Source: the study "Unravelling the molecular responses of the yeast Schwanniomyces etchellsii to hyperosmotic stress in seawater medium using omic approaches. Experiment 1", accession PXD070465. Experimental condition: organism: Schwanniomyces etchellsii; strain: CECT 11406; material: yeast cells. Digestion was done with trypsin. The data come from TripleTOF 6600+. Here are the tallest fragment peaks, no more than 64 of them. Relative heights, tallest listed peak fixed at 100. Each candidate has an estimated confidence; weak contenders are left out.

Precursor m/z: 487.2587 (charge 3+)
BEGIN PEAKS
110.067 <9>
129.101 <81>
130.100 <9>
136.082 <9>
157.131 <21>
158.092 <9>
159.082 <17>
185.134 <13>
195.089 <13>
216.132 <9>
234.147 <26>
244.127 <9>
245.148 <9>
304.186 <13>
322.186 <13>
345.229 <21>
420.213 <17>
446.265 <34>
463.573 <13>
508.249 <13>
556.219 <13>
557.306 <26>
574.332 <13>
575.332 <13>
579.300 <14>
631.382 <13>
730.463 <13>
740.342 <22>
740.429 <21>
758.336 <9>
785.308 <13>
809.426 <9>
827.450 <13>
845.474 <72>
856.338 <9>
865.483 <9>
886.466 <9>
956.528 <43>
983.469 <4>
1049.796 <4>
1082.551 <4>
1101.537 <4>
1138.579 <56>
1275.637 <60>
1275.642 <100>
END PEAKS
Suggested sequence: ALHGESYKQTGLR (confidence 99%)
Theoretical neutral mass: 1458.7579 Da
Cleavages seen: 8 of 12
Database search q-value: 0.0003
Neutral mass: 1458.754 Da
Order not shown by the fragments: A1-L2, G4-E5, G11-R13
Marked peaks:
BEGIN PEAKS
110.067 <9> (?)
129.101 <81> (?)
130.100 <9> (?)
136.082 <9> (?)
157.131 <21> (a2)
158.092 <9> (y1-NH3)
159.082 <17> (?)
185.134 <13> (?)
195.089 <13> (?)
216.132 <9> (?)
234.147 <26> (?)
244.127 <9> (?)
245.148 <9> (?)
304.186 <13> (?)
322.186 <13> (b3)
345.229 <21> (y3)
420.213 <17> (?)
446.265 <34> (y4)
463.573 <13> (?)
508.249 <13> (b5)
556.219 <13> (?)
557.306 <26> (y5-NH3)
574.332 <13> (y5)
575.332 <13> (?)
579.300 <14> (?)
631.382 <13> (?)
730.463 <13> (?)
740.342 <22> (b7-H2O)
740.429 <21> (?)
758.336 <9> (b7)
785.308 <13> (?)
809.426 <9> (?)
827.450 <13> (?)
845.474 <72> (?)
856.338 <9> (?)
865.483 <9> (y7)
886.466 <9> (?)
956.528 <43> (?)
983.469 <4> (?)
1049.796 <4> (?)
1082.551 <4> (?)
1101.537 <4> (?)
1138.579 <56> (y10)
1275.637 <60> (?)
1275.642 <100> (y11)
END PEAKS